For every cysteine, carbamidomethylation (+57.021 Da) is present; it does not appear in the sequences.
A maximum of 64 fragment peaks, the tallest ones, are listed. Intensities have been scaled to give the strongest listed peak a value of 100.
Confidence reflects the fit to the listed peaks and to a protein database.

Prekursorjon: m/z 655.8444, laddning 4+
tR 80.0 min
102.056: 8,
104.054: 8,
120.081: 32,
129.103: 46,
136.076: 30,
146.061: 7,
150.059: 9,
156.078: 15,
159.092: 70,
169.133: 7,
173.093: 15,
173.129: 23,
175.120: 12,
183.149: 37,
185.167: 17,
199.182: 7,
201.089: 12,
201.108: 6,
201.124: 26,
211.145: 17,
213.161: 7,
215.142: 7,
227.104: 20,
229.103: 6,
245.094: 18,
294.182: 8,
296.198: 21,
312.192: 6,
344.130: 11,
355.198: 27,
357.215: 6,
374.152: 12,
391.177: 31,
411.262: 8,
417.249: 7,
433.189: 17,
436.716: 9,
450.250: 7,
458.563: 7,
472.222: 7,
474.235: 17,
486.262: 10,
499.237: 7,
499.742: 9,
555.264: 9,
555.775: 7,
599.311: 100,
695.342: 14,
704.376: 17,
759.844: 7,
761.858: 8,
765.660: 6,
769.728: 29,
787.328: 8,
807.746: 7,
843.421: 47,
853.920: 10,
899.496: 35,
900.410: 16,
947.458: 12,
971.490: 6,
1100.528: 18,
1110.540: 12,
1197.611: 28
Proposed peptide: ISIPMDKEGEIPIPEKPDVDLER
Certainty: almost certain, 99%
Modifications: none; Mass error: +0.7 ppm; Explained intensity: 38%; Cleavages seen: 11 of 22; Stretches of unproven order: I1-S2, M5-G9, P12-I13, P14-E15, P17-D20, L21-E22
Assigned peaks:
102.056: 8 "Imm-E",
104.054: 8 "Imm-M",
120.081: 32 "?",
129.103: 46 "?",
136.076: 30 "?",
146.061: 7 "?",
150.059: 9 "?",
156.078: 15 "?",
159.092: 70 "?",
169.133: 7 "?",
173.093: 15 "?",
173.129: 23 "a2",
175.120: 12 "y1",
183.149: 37 "?",
185.167: 17 "?",
199.182: 7 "?",
201.089: 12 "?",
201.108: 6 "?",
201.124: 26 "b2",
211.145: 17 "?",
213.161: 7 "?",
215.142: 7 "?",
227.104: 20 "?",
229.103: 6 "?",
245.094: 18 "?",
294.182: 8 "?",
296.198: 21 "b3-H2O",
312.192: 6 "?",
344.130: 11 "PMD internal",
355.198: 27 "PEK internal",
357.215: 6 "?",
374.152: 12 "?",
391.177: 31 "?",
411.262: 8 "b4",
417.249: 7 "y3",
433.189: 17 "?",
436.716: 9 "?",
450.250: 7 "?",
458.563: 7 "?",
472.222: 7 "PMDK internal",
474.235: 17 "?",
486.262: 10 "y8++",
499.237: 7 "?",
499.742: 9 "?",
555.264: 9 "?",
555.775: 7 "?",
599.311: 100 "y10++",
695.342: 14 "?",
704.376: 17 "y12++",
759.844: 7 "?",
761.858: 8 "?",
765.660: 6 "?",
769.728: 29 "y20+++",
787.328: 8 "?",
807.746: 7 "?",
843.421: 47 "y7",
853.920: 10 "?",
899.496: 35 "?",
900.410: 16 "?",
947.458: 12 "?",
971.490: 6 "b9",
1100.528: 18 "b10",
1110.540: 12 "?",
1197.611: 28 "y10"

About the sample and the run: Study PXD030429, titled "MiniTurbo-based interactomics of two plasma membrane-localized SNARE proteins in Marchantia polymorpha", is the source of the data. Origin (species): Marchantia polymorpha. The study sets up miniTurbo-based proximity biotin labelling in the liverwort Marchantia polymorpha, using the plasma membrane SNARE proteins MpSYP12A and MpSYP13B as baits. Streptavidin pulldowns are compared with a Myc co-immunoprecipitation approach to identify candidate interactors of each SNARE. Digestion enzyme: trypsin. Fragmentation was carried out by HCD, with Q Exactive as the instrument.